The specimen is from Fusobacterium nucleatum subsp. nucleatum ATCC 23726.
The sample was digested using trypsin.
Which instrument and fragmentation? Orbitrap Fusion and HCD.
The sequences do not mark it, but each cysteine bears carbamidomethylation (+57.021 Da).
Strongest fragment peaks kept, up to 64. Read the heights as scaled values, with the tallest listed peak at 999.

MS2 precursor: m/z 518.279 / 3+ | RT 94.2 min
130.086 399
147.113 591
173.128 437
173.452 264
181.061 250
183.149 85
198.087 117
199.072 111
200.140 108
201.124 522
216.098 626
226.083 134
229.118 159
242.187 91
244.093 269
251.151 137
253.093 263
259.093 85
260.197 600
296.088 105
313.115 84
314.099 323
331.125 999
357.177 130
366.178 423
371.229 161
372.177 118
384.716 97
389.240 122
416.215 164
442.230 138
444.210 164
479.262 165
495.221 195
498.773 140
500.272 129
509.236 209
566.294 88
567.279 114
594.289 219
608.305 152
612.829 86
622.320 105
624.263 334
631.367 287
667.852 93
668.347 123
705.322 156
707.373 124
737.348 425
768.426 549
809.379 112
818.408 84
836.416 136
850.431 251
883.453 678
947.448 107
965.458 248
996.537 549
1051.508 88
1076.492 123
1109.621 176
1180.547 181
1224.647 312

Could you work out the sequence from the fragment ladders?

The neutral mass of the precursor (m/z 518.279, 3+) is 1551.815 Da.

y series, C-terminal end first, starting from the mass of water plus a proton (19.018):
y1 147.113: +128.095 = K
y2 260.197: +113.084 = L/I
y3 389.240: +129.043 = E
y5 631.367: +242.127 = possibly E + L/I, or K + N (order not shown)
y6 768.426: +137.059 = H
y7 883.453: +115.027 = D
y8 996.537: +113.084 = L/I
y9 1109.621: +113.084 = L/I
y10 1224.647: +115.026 = D
Whole peptide (MH+) minus the last y ion: 328.18 = a gap, not read here

b ions in order from the N-terminus, measured from a proton (1.007):
b2 201.124: +200.117 = possibly L/I + S, or T + V (order not shown)
b4 444.210: +243.086 = possibly D + Q, or E + N, or G + W (order not shown)

Across the two ladders, b 201.124 to the complement of y 1224.647: 128.06 = Q

Sequence with mass gaps: [gap 200.117]QDLLDH[gap 242.127]ELK. Mass does not tell L from I, so L stands for either.

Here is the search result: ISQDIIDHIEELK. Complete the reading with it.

200.117: IS, 200.116 by calculation
242.127: IE, 242.127 by calculation
Peptide mass: 1551.814 Da (calculated).

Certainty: 0.99
Explained peaks:
| m/z | ion |
|---|---|
| 147.11 | y1+ +K |
| 260.20 | y2+ +L |
| 389.24 | y3+ +E |
| 631.37 | y5+ +IE |
| 768.43 | y6+ +H |
| 384.72 | y6++ |
| 883.45 | y7+ +D |
| 442.23 | y7++ |
| 996.54 | y8+ +I |
| 498.77 | y8++ |
| 1109.62 | y9+ +I |
| 1224.65 | y10+ +D |
| 612.83 | y10++ |
| 201.12 | b2+ +IS |
| 444.21 | b4+ +QD |
| 130.09 | y1-NH3+ |
| 242.19 | y2-H2O+ |
| 371.23 | y3-H2O+ |
| 500.27 | y4-H2O+ |
| 667.85 | y11-H2O++ |
| 668.35 | y11-NH3++ |
| 173.13 | a2+ |
| 416.22 | a4+ |
| 198.09 | int SQ-H2O |
| 216.10 | int SQ |
| 229.12 | int DI |
| 244.09 | int QD |
| 251.15 | int HI |
| 253.09 | int DH |
| 259.09 | int EE |
| 313.12 | int SQD-H2O |
| 331.13 | int SQD |
| 357.18 | int QDI |
| 366.18 | int IDH |
| 372.18 | int IEE |
| 479.26 | int IIDH |
| 495.22 | int DHIE |
| 509.24 | int HIEE |